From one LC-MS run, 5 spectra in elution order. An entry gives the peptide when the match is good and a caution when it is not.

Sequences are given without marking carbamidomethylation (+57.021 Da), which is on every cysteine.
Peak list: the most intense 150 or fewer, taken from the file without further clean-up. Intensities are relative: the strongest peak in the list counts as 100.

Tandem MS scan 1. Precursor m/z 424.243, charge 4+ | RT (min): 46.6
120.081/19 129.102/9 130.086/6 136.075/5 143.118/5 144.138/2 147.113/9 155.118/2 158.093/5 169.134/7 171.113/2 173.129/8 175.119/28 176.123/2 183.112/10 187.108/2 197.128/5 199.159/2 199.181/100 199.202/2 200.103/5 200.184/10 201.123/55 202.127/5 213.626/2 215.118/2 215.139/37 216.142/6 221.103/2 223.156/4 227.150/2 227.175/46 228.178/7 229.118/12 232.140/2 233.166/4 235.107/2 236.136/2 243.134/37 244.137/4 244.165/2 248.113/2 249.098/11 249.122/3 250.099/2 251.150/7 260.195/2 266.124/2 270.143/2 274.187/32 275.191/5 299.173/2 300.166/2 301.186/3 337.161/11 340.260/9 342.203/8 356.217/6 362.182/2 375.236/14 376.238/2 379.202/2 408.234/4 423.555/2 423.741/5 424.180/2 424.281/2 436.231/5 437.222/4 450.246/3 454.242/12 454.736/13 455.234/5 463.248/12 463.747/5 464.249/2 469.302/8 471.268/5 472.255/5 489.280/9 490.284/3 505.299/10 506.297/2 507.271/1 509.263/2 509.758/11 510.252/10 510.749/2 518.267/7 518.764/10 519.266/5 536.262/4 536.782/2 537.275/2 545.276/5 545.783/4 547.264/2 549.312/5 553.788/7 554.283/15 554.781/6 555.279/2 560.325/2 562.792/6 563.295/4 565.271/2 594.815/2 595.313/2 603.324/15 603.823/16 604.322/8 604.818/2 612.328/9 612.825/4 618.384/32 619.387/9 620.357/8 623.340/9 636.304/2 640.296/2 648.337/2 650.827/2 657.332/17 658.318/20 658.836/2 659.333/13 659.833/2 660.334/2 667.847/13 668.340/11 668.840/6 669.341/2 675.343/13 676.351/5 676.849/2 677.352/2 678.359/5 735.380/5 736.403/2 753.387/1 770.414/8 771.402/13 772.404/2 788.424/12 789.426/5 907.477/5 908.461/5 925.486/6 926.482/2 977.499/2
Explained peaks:
143.118 → int. VA-28
158.093 → y1-17
171.113 → int. VA
173.129 → int. TV-28
175.119 → y1
176.123 → y1+i
183.112 → int. TV-18
199.181 → a2
200.103 → int. AQ
200.184 → a2+i
201.123 → int. TV
202.127 → int. TV+i
215.139 → int. LE-28
216.142 → int. LE-28+i
223.156 → int. HL-28
227.175 → b2
228.178 → b2+i
229.118 → int. EV
236.136 → y4-18^2
243.134 → int. LE
244.137 → int. LE+i
251.150 → int. HL
266.124 → int. QH
274.187 → y2
275.191 → y2+i
299.173 → int. VAQ
337.161 → int. AQH
340.260 → b3
342.203 → int. LEV
356.217 → int. ILE
375.236 → y3
376.238 → y3+i
423.741 → precursor^4
436.231 → int. VAQH
450.246 → int. AQHL
454.242 → y8-18^2
454.736 → y8-17^2
455.234 → y8-17^2+i
463.248 → y8^2
463.747 → y8^2+i
464.249 → y8^2+2i
469.302 → b4
471.268 → y4-18
472.255 → y4-17
489.280 → y4
490.284 → y4+i
518.267 → y9-18^2
518.764 → y9-17^2
519.266 → y9-17^2+i
553.788 → y10-18^2
554.283 → y10-17^2
554.781 → y10-17^2+i
555.279 → y10-17^2+2i
562.792 → y10^2
563.295 → y10^2+i
603.324 → y11-18^2
603.823 → y11-17^2
604.322 → y11-17^2+i
604.818 → y11-17^2+2i
612.328 → y11^2
612.825 → y11^2+i
657.332 → y6-18
658.318 → y6-17
667.847 → y12-18^2
668.340 → y12-17^2
668.840 → y12-17^2+i
669.341 → y12-17^2+2i
675.343 → y6
676.351 → y6+i
677.352 → y6+2i
770.414 → y7-18
771.402 → y7-17
772.404 → y7-17+i
788.424 → y7
789.426 → y7+i
907.477 → y8-18
908.461 → y8-17
925.486 → y8
926.482 → y8+i
Ranked matches:
#1 LILEVAQHLGENTVR with an M+2 precursor (prob. 99%)
Molecular formula: C74H126N22O23
Explained intensity: 73%
Protein: ATP synthase subunit beta (PSYICH_LOCUS10510, A0A9P0GE64)
Measured neutral mass: 1692.943 Da (M+2 peak)
Residues the ladder does not order: A6-Q7, G10-E11

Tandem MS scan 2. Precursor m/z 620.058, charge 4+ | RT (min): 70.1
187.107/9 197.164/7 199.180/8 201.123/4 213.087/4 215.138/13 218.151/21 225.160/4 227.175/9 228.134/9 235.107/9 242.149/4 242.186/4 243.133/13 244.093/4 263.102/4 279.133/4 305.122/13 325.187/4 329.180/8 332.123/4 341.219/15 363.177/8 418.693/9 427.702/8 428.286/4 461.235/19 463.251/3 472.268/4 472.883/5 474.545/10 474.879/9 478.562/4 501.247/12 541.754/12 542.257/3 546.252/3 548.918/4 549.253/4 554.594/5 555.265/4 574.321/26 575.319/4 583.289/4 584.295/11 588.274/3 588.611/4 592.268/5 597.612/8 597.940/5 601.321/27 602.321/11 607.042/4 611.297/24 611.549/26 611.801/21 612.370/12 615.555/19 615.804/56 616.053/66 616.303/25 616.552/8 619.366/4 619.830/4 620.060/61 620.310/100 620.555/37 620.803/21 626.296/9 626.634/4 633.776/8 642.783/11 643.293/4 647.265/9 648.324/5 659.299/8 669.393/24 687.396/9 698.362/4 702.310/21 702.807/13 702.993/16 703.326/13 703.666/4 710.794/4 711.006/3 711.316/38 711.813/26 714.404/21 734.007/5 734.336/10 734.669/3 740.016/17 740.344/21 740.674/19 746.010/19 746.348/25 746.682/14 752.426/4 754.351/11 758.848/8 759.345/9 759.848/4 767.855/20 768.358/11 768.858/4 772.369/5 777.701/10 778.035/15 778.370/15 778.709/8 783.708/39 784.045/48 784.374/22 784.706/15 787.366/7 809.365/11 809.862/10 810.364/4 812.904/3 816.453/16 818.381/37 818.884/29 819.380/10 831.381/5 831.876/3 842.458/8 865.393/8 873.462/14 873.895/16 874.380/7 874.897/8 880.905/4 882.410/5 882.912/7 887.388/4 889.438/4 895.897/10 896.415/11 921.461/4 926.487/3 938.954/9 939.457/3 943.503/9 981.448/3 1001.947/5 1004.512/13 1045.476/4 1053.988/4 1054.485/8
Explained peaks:
199.180 → int. LL-28
201.123 → y2-17
215.138 → int. TL
218.151 → y2
225.160 → b2-17
227.175 → int. LL
228.134 → int. LN
242.149 → int. LQ
242.186 → b2
243.133 → int. LE
244.093 → int. NE
329.180 → y3-18
341.219 → int. LLN
461.235 → y4
463.251 → b8-18^2
472.268 → b4
474.545 → y12^3
474.879 → y12^3+i
541.754 → y9^2
542.257 → y9^2+i
554.594 → b14^3
574.321 → y5
584.295 → b5-17
597.612 → b15^3
601.321 → b5
602.321 → b5+i
615.555 → precursor-18^4
615.804 → precursor-17^4
616.053 → precursor-17^4+i
616.303 → precursor-17^4+2i
616.552 → precursor-17^4+3i
620.060 → precursor^4
620.310 → precursor^4+i
620.555 → precursor^4+2i
620.803 → precursor^4+3i
626.296 → y16^3
626.634 → y16^3+i
633.776 → y11-18^2
642.783 → y11^2
669.393 → y6-18
687.396 → y6
698.362 → b12^2
702.310 → y12-18^2
702.807 → y12-18^2+i
702.993 → y18^3
703.326 → y18^3+i
703.666 → y18^3+2i
711.006 → b18^3
711.316 → y12^2
711.813 → y12^2+i
714.404 → b6
746.010 → y19^3
746.348 → y19^3+i
746.682 → y19^3+2i
758.848 → y13-18^2
759.345 → y13-17^2
759.848 → y13-17^2+i
767.855 → y13^2
768.358 → y13^2+i
768.858 → y13^2+2i
777.701 → b20^3
778.035 → b20^3+i
778.370 → b20^3+2i
778.709 → b20^3+3i
783.708 → y20^3
784.045 → y20^3+i
784.374 → y20^3+2i
784.706 → y20^3+3i
809.365 → y14-18^2
809.862 → y14-18^2+i
810.364 → y14-18^2+2i
816.453 → y7
818.381 → y14^2
818.884 → y14^2+i
819.380 → y14^2+2i
831.381 → b14^2
831.876 → b14^2+i
842.458 → b7
873.895 → y15-17^2
882.410 → y15^2
882.912 → y15^2+i
887.388 → b15-17^2
895.897 → b15^2
926.487 → b8-17
938.954 → y16^2
939.457 → y16^2+i
943.503 → b8
1045.476 → y18-17^2
1053.988 → y18^2
1054.485 → y18^2+i
Ranked matches:
#1 KLETELQTLHSDLDELLNEAK with a calcium ion in place of two protons (+37.947 Da); the site is not settled (prob. 90%)
Protein: Myosin heavy chain, muscle (PSYICH_LOCUS1747, A0A9P0CBR1)
Measured neutral mass: 2476.203 Da

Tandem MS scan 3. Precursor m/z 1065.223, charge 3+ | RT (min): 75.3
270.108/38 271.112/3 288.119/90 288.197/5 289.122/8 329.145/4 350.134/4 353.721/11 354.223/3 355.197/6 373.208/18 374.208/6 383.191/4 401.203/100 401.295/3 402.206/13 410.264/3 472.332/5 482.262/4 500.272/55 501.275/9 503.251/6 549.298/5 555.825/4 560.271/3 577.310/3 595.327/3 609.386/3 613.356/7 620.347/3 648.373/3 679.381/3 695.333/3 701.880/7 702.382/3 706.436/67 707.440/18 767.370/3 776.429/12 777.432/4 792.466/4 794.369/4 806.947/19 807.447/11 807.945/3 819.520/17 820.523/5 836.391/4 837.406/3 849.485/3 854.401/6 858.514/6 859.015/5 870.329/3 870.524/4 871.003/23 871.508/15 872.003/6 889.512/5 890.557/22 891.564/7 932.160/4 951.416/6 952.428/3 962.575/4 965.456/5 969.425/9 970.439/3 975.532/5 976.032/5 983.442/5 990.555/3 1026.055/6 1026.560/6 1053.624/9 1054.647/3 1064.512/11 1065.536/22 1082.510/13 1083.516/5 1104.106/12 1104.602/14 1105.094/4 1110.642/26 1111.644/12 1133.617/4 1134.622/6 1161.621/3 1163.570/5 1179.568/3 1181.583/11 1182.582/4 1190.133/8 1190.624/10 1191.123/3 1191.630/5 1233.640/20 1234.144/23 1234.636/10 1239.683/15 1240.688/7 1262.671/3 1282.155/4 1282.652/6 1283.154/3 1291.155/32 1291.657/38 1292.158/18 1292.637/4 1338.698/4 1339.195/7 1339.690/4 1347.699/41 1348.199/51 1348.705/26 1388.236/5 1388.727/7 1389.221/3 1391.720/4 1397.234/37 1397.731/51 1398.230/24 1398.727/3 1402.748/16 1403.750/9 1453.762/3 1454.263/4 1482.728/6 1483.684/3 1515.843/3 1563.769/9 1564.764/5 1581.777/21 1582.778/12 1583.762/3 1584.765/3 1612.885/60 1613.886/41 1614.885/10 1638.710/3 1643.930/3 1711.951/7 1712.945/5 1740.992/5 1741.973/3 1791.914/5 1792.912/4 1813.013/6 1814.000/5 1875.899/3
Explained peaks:
270.108 → b3-18
271.112 → b3-18+i
288.119 → b3
289.122 → b3+i
329.145 → int. GDGV
350.134 → int. YEG
353.721 → y6^2
354.223 → y6^2+i
373.208 → a4
374.208 → int. PIY
383.191 → b4-18
401.203 → b4
402.206 → b4+i
410.264 → y7^2
482.262 → b5-18
500.272 → b5
501.275 → b5+i
503.251 → int. PIYE
555.825 → y10^2
560.271 → int. PIYEG
609.386 → y5
613.356 → b6
620.347 → y11^2
701.880 → y12^2
702.382 → y12^2+i
706.436 → y6
707.440 → y6+i
806.947 → y14^2
807.447 → y14^2+i
807.945 → y14^2+2i
819.520 → y7
820.523 → y7+i
890.557 → y8
891.564 → y8+i
975.532 → y17^2
976.032 → y17^2+i
1026.055 → y18^2
1026.560 → y18^2+i
1053.624 → y9
1104.106 → y20^2
1104.602 → y20^2+i
1110.642 → y10
1111.644 → y10+i
1161.621 → y21^2
1190.133 → y22^2
1190.624 → y22^2+i
1191.123 → y22^2+2i
1191.630 → y22^2+3i
1233.640 → y23^2
1234.144 → y23^2+i
1234.636 → y23^2+2i
1239.683 → y11
1240.688 → y11+i
1282.155 → y24-18^2
1282.652 → y24-18^2+i
1283.154 → y24-18^2+2i
1291.155 → y24^2
1291.657 → y24^2+i
1292.158 → y24^2+2i
1338.698 → y25-18^2
1339.195 → y25-18^2+i
1339.690 → y25-18^2+2i
1347.699 → y25^2
1348.199 → y25^2+i
1348.705 → y25^2+2i
1388.236 → y26-18^2
1388.727 → y26-18^2+i
1389.221 → y26-18^2+2i
1397.234 → y26^2
1397.731 → y26^2+i
1398.230 → y26^2+2i
1398.727 → y26^2+3i
1402.748 → y12
1403.750 → y12+i
1453.762 → y27^2
1454.263 → y27^2+i
1515.843 → y13
1563.769 → b16-18
1564.764 → b16-18+i
1581.777 → b16
1582.778 → b16+i
1612.885 → y14
1613.886 → y14+i
1614.885 → y14+2i
1711.951 → y15
1712.945 → y15+i
1791.914 → b18
1792.912 → b18+i
1813.013 → y16
Ranked matches:
#1 (fo)-TTGIVLDSGDGVTHTVPIYEGYALPHAILR (prob. 65%)
#2 T(fo)TGIVLDSGDGVTHTVPIYEGYALPHAILR (prob. 10%)
#3 TT(fo)GIVLDSGDGVTHTVPIYEGYALPHAILR (prob. 10%)
The fragments leave the site open.
Protein: Actin (PSYICH_LOCUS1990, A0A9P0G364)
Measured neutral mass: 3192.647 Da

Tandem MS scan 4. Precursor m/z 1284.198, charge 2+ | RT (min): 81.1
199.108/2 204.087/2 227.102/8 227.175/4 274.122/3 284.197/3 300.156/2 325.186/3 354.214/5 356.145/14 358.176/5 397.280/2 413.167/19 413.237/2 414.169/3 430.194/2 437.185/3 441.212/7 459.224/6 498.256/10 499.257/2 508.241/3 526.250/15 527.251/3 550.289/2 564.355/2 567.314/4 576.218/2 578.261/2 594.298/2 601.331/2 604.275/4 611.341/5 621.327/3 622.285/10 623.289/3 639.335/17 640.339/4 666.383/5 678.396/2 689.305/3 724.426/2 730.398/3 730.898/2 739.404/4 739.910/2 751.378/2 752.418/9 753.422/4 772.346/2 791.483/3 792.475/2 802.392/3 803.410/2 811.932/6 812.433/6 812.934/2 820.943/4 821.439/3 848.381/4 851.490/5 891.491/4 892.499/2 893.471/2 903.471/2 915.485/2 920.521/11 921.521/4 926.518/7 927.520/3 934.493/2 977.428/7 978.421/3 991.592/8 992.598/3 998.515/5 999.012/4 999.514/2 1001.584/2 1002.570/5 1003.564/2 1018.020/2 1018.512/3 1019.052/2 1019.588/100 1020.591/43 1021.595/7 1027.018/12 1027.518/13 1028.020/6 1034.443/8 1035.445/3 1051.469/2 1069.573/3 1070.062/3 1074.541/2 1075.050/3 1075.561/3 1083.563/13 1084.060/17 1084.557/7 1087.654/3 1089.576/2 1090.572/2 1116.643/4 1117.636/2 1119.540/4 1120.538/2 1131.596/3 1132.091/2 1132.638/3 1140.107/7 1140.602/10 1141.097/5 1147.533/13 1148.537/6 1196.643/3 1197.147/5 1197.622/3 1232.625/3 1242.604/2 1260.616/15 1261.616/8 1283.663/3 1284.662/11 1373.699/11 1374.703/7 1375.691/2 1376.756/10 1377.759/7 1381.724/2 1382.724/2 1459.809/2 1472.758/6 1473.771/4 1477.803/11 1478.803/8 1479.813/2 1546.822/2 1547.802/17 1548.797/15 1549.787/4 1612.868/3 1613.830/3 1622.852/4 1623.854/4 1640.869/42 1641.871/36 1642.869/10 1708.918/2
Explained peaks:
199.108 → int. PE-28
227.102 → int. PE
227.175 → int. LL
284.197 → int. GLL
300.156 → int. EGL
325.186 → int. PLN
354.214 → b4
356.145 → int. PEE
358.176 → int. PPY
397.280 → int. GLLI
413.167 → int. PEEG
413.237 → int. EGLL
414.169 → int. PEEG+i
459.224 → int. PPYT
526.250 → int. PEEGL
527.251 → int. PEEGL+i
564.355 → b6
567.314 → int. PLNLE
622.285 → int. PPYTY
623.289 → int. PPYTY+i
639.335 → int. PEEGLL
640.339 → int. PEEGLL+i
666.383 → int. PLNLEV
678.396 → b7
730.398 → b14-18^2
730.898 → b14-18^2+i
739.404 → b14^2
739.910 → b14^2+i
791.483 → b8
811.932 → b15-18^2
812.433 → b15-18^2+i
812.934 → b15-18^2+2i
820.943 → b15^2
821.439 → b15^2+i
920.521 → b9
921.521 → b9+i
926.518 → y9
927.520 → y9+i
991.592 → a10
992.598 → a10+i
998.515 → b18^2
999.012 → b18^2+i
999.514 → b18^2+2i
1001.584 → b10-18
1002.570 → b10-17
1018.020 → b19-18^2
1018.512 → b19-17^2
1019.588 → b10
1020.591 → b10+i
1021.595 → b10+2i
1027.018 → b19^2
1027.518 → b19^2+i
1028.020 → b19^2+2i
1074.541 → b20-18^2
1075.050 → b20-17^2
1083.563 → b20^2
1084.060 → b20^2+i
1084.557 → b20^2+2i
1089.576 → y10
1090.572 → y10+i
1116.643 → b11
1131.596 → b21-17^2
1132.091 → b21-17^2+i
1140.107 → b21^2
1140.602 → b21^2+i
1141.097 → b21^2+2i
1196.643 → b22^2
1197.147 → b22^2+i
1376.756 → b13
1377.759 → b13+i
1459.809 → b14-18
1477.803 → b14
1478.803 → b14+i
1479.813 → b14+2i
1547.802 → y14
1548.797 → y14+i
1612.868 → a15
1622.852 → b15-18
1623.854 → b15-18+i
1640.869 → b15
1641.871 → b15+i
1642.869 → b15+2i
Ranked matches:
#1 KGPAPLNLEVPPYTYPEEGLLIVG with an M+1 precursor (prob. 99%)
Molecular formula: C121H188N26O35
Explained intensity: 72%
Protein: Cytochrome b-c1 complex subunit Rieske, mitochondrial (PSYICH_LOCUS13911, A0A9P0DAI0)
Measured neutral mass: 2566.381 Da (M+1 peak)
Residues the ladder does not order: K1-A4, P5-L6, P12-Y13, P16-E18, V23-G24

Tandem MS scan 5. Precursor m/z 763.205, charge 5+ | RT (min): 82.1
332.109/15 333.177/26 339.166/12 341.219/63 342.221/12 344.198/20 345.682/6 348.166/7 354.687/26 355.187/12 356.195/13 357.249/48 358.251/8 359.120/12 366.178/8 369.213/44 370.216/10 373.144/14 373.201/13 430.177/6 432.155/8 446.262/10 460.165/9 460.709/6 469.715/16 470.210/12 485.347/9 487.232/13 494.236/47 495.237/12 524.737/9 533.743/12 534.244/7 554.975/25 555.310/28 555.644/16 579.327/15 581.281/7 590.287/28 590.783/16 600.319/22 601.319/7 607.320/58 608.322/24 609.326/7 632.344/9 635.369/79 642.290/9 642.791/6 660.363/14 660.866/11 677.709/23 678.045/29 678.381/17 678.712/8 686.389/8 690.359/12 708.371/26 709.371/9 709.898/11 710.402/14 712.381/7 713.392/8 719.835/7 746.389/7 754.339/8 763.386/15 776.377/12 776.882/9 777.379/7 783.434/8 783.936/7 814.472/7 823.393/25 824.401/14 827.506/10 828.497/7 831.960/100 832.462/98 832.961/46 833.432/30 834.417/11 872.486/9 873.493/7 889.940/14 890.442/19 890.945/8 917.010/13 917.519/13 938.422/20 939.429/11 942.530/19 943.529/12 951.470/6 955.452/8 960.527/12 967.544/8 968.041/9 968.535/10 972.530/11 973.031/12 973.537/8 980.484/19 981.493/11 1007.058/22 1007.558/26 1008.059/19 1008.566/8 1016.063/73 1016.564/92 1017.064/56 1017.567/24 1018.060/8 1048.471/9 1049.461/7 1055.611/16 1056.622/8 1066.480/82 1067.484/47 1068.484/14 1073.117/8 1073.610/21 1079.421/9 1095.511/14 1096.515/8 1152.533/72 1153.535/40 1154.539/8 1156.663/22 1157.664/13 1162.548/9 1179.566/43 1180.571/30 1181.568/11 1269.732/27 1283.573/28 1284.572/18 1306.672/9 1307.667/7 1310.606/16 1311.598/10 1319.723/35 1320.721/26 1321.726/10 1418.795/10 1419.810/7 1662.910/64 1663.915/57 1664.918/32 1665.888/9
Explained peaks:
332.109 → int. TDD
341.219 → int. LNL
342.221 → int. LNL+i
344.198 → int. PFV
345.682 → b6-18^2
348.166 → b3-18
354.687 → b6^2
355.187 → b6^2+i
356.195 → int. QLN
357.249 → y3
358.251 → y3+i
359.120 → int. DDQ
366.178 → b3
369.213 → int. LPTG
370.216 → int. LPTG+i
460.165 → int. TDDQ
460.709 → b8-18^2
469.715 → b8^2
485.347 → y4
487.232 → int. MQLN
494.236 → b4
495.237 → b4+i
524.737 → b9-18^2
533.743 → b9^2
534.244 → b9^2+i
554.975 → y14^3
555.310 → y14^3+i
555.644 → y14^3+2i
579.327 → a5
581.281 → b10-18^2
590.287 → b10^2
590.783 → b10^2+i
607.320 → b5
608.322 → b5+i
609.326 → b5+2i
660.363 → y11^2
660.866 → y11^2+i
677.709 → y18^3
678.045 → y18^3+i
678.381 → y18^3+2i
678.712 → y18^3+3i
690.359 → b6-18
708.371 → b6
709.371 → b6+i
709.898 → y12^2
710.402 → y12^2+i
719.835 → b12^2
776.377 → b13^2
776.882 → b13^2+i
777.379 → b13^2+2i
783.434 → y13^2
783.936 → y13^2+i
823.393 → b7
824.401 → b7+i
827.506 → y7
831.960 → y14^2
832.462 → y14^2+i
832.961 → y14^2+2i
889.940 → b15^2
890.442 → b15^2+i
890.945 → b15^2+2i
917.010 → y16^2
917.519 → y16^2+i
938.422 → b8
939.429 → b8+i
942.530 → y8
943.529 → y8+i
967.544 → y17^2
968.041 → y17^2+i
968.535 → y17^2+2i
980.484 → b17-17^2
1007.058 → y18-18^2
1007.558 → y18-18^2+i
1008.059 → y18-18^2+2i
1008.566 → y18-18^2+3i
1016.063 → y18^2
1016.564 → y18^2+i
1017.064 → y18^2+2i
1017.567 → y18^2+3i
1048.471 → b9-18
1049.461 → b9-17
1055.611 → y9
1056.622 → y9+i
1066.480 → b9
1067.484 → b9+i
1068.484 → b9+2i
1156.663 → y10
1157.664 → y10+i
1162.548 → b10-17
1179.566 → b10
1180.571 → b10+i
1181.568 → b10+2i
1310.606 → b11
1311.598 → b11+i
1319.723 → y11
1320.721 → y11+i
1321.726 → y11+2i
1418.795 → y12
1419.810 → y12+i
1662.910 → y14
1663.915 → y14+i
1664.918 → y14+2i
Ranked matches:
#1 HLDQLTDDQIMQLNLPTGIPFVYTLDDNLKPIK with an M+3 precursor (prob. 99%)
Molecular formula: C172H274N42O53S
Explained intensity: 76%
Protein: Phosphoglycerate mutase (PSYICH_LOCUS4495, A0A9P0CMQ4)
Measured neutral mass: 3810.989 Da (M+3 peak)
Residues the ladder does not order: H1-D3, N14-L15, G18-I19, D27-L29, P31-K33

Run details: Taxonomy: Psylliodes chrysocephalus. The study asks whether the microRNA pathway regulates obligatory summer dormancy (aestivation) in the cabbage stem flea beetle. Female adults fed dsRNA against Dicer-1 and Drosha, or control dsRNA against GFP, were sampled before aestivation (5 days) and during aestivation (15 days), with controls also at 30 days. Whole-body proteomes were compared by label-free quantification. The sample: material: whole body, adult females (pool of 4). The peptides result from digestion with trypsin. Mass spectrometer Q Exactive, fragmentation HCD.